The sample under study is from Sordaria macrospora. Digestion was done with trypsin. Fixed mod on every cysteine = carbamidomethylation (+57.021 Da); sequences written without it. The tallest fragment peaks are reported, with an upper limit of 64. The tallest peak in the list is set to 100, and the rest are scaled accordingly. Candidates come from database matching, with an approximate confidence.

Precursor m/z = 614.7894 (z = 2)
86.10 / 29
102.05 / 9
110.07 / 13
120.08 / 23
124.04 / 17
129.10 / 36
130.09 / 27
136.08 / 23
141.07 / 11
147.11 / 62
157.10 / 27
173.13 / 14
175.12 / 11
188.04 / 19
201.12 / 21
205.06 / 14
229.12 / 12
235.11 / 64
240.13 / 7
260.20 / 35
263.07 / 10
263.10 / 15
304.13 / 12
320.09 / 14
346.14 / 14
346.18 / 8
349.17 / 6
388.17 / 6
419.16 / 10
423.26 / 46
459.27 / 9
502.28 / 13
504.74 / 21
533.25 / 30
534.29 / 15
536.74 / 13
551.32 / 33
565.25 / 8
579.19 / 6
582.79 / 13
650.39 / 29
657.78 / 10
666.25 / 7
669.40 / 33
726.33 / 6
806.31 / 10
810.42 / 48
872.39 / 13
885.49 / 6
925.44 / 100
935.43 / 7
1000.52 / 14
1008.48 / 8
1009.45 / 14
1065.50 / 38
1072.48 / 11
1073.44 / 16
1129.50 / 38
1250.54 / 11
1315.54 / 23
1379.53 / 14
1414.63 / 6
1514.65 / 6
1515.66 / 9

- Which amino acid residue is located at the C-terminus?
  The residue is lysine (K).

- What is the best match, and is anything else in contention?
  VGM[+15.9949]DCVQYLK
Est. probability: 0.99

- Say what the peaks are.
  [(86.10, "L/I immonium"), (129.10, "a2"), (130.09, "y1-NH3"), (136.08, "Y immonium"), (147.11, "y1"), (157.10, "b2"), (205.06, "internal GM[+15.9949]"), (240.13, "b3-CH4SO"), (260.20, "y2"), (263.07, "internal M[+15.9949]D"), (304.13, "b3"), (320.09, "internal GM[+15.9949]D"), (388.17, "internal CVQ"), (419.16, "b4"), (423.26, "y3"), (504.74, "y8-CH4SO^2"), (534.29, "y4-NH3"), (536.74, "y8^2"), (551.32, "y4"), (565.25, "y9^2"), (579.19, "b5"), (582.79, "precursor-CH4SO^2"), (650.39, "y5"), (806.31, "b7"), (810.42, "y6"), (925.44, "y7"), (1008.48, "y8-CH4SO"), (1065.50, "y9-CH4SO"), (1072.48, "y8"), (1129.50, "y9")]